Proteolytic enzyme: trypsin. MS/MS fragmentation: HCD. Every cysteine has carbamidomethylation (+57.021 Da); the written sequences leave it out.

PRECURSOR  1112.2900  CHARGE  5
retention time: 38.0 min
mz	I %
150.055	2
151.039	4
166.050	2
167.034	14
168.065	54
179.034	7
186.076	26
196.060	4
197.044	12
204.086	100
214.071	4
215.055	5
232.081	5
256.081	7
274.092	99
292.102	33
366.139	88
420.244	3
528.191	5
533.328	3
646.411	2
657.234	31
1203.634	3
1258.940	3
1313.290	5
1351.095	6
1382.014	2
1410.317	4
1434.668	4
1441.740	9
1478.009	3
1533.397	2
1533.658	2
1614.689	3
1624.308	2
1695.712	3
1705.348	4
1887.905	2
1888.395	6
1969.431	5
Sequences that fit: no confident match